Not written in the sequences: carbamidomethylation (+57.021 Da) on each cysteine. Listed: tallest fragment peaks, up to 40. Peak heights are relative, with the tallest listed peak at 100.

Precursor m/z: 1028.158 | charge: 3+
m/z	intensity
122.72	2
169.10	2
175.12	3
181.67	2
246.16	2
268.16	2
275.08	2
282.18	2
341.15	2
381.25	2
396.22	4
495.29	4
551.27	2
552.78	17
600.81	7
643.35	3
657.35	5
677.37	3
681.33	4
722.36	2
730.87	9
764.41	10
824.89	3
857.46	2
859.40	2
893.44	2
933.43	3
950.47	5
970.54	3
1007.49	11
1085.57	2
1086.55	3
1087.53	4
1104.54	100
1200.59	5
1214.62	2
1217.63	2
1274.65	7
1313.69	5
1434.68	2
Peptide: VPALNPHQIDDLM[+15.9949]MGCGLPGGESGFNIAR, very likely, 85%; alternatively VPALNPHQIDDLMM[+15.9949]GCGLPGGESGFNIAR, long shot, 10%
Modifications: oxidation on M13
Elemental formula: C131H208N38O42S3
Cleavages seen: 20 of 28
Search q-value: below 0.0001
From protein: Probable beta-ketoacyl CoA thiolase FadA3 (fadA3, O53422)
Residues: 42-70
Observed mass: 3081.452 Da
Order not fixed by the main ion series: V1-A3, P6-Q8, M14-G15, G24-I27
Interpreted peaks (top candidate):
169.10 internal PA
175.12 y1
246.16 y2
268.16 b3
275.08 internal GCG
282.18 internal PAL
341.15 internal PGGE
381.25 b4
396.22 internal PALN
495.29 b5
552.78 y11++
600.81 b11++
657.35 b12++
677.37 y6
730.87 b13++
764.41 y7
824.89 b15++
857.46 b8
893.44 y8
933.43 b17++
950.47 y9
970.54 b9
1007.49 y10
1085.57 b10
1087.53 y11-NH3
1104.54 y11
1200.59 b11
1217.63 y12
1274.65 y13
1313.69 b12
1434.68 y14

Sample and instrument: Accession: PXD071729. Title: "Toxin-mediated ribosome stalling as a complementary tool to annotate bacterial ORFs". Sample organism: Mycobacterium tuberculosis H37Rv. Proteins were digested with trypsin. Instrument used: Orbitrap Eclipse.